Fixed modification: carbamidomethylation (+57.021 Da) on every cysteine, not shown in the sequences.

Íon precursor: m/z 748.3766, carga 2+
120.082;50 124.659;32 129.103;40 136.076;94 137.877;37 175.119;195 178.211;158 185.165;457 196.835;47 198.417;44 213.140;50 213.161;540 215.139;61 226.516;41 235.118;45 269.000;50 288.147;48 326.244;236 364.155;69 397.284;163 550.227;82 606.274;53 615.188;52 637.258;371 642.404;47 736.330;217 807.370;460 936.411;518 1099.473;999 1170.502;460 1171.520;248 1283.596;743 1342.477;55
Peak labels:
175.119	y1
550.227	y4
637.258	y5
736.330	y6
807.370	y7
936.411	y8
1099.473	y9
1170.502	y10
1283.596	y11
213.161	b2
326.244	b3
397.284	b4
185.165	a2
136.076	immonium Y
Top candidate: LVLAYEAVSMEDR
Certainty: 99%
Alternatives: none
Modifications: none | Elemental formula: C65H106N16O22S | Monoisotopic mass: 1494.7388 Da | Backbone bonds with an ion: 9 of 12 | Organism: Trichoplusia ni | Measured neutral mass: 1494.739 Da | Residues the ladder does not order: L1-V2, M10-D12

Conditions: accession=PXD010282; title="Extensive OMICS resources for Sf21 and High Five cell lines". Species listed for the study: Spodoptera frugiperda and Trichoplusia ni. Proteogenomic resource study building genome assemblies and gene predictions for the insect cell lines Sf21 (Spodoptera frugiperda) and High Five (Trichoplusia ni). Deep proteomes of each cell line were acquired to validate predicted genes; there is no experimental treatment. Recorded for this sample: strain: High Five; material: cells; extract: tryptic peptides, high pH reversed-phase prefractionated; method: MaxQuant Andromeda peak list, HCD FTMS. The sample was digested using trypsin. Charge deconvolution was applied to those fragments whose charge was readable.